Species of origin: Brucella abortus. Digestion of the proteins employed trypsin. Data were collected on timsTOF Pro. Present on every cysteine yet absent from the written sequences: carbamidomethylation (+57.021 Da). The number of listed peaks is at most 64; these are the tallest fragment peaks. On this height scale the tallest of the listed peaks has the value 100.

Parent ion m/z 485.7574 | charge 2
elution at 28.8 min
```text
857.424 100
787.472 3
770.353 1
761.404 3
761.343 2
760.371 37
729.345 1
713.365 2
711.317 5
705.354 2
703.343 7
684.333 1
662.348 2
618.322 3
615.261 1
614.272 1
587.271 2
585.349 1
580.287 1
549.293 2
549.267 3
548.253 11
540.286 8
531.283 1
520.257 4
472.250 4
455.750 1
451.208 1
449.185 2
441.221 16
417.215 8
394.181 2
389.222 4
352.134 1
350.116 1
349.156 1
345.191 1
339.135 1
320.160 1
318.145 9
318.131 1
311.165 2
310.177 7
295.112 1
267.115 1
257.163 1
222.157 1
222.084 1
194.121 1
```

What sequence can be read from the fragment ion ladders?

Precursor m/z 485.7574, charge 2+, neutral mass 969.500 Da.

y ladder, read from the C-terminal end, beginning with water plus a proton (19.018):
y2 310.177: +291.159 = possibly K + Y (order not shown)
y3 441.221: +131.044 = M
y4 540.286: +99.065 = V
y5 703.343: +163.057 = Y
y6 760.371: +57.028 = G
y7 857.424: +97.053 = P
Between the last y ion and the whole peptide (MH+): 113.08 = L/I

So far the sequence reads LPGYVM[291.159], with masses in place of the unread parts. Read L as L or I.

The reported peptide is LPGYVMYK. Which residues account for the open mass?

The gap of 291.159 is YK, calculated 291.158.
Whole peptide: calculated 969.499 Da, measured 969.500.

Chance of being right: 99%
What each peak is:
310.177  y(2)
441.221  y(3)
540.286  y(4)
703.343  y(5)
760.371  y(6)
857.424  y(7)
267.115  int(MY-CO)
295.112  int(MY)
318.145  int(PGY)
320.160  int(GYV)
394.181  int(YVM)
417.215  int(PGYV)
548.253  int(PGYVM)
711.317  int(PGYVMY)